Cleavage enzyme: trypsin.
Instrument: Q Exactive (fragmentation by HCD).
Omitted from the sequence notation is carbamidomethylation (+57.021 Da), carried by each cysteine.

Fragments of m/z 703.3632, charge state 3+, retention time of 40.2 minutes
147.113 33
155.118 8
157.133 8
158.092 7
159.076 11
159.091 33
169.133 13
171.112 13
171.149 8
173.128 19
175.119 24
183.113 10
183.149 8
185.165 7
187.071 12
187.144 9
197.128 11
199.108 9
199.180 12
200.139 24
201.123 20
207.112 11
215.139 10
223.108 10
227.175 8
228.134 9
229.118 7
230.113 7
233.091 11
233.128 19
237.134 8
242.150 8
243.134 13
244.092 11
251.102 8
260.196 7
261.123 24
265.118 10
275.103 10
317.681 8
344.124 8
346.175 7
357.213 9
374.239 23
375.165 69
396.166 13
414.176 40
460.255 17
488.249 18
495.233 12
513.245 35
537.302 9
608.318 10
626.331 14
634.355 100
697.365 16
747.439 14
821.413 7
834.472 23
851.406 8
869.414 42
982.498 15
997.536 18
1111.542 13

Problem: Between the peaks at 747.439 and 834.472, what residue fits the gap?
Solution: The difference is 87.033, which corresponds to serine (S), residue mass 87.032.

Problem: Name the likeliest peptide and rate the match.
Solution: EFHVLAGDIEYSLPYNIK
Estimated confidence: 0.99
Alternatives: n/a

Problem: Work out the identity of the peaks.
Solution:
- 147.11: y1
- 260.20: y2
- 374.24: y3
- 537.30: y4
- 634.36: y5
- 317.68: y5^2
- 747.44: y6
- 834.47: y7
- 997.54: y8
- 414.18: b3
- 513.25: b4
- 626.33: b5
- 697.37: b6
- 869.41: b8
- 982.50: b9
- 1111.54: b10
- 357.21: y3-NH3
- 396.17: b3-H2O
- 495.23: b4-H2O
- 608.32: b5-H2O
- 851.41: b8-H2O
- 173.13: SL-CO internal
- 183.11: SL-H2O internal
- 200.14: NI-CO internal
- 201.12: SL internal
- 215.14: IE-CO internal
- 223.11: YS-CO internal
- 228.13: NI internal
- 229.12: DI internal
- 233.09: YS-H2O internal
- 233.13: PY-CO internal
- 237.13: HV internal
- 242.15: LAG internal
- 243.13: IE internal
- 244.09: AGD internal
- 251.10: YS internal
- 261.12: PY internal
- 375.17: PYN internal
- 488.25: LPYN internal

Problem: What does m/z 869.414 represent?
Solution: You are looking at b8 at m/z 869.414, which corresponds to the first 8 residues (EFHVLAGD), charge 1+.

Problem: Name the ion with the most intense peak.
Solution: Ion: y5. m/z: 634.355. Corresponds to the last 5 residues (PYNIK), charge 1+.

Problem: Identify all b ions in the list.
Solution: b3, b4, b5, b6, b8, b9 and b10.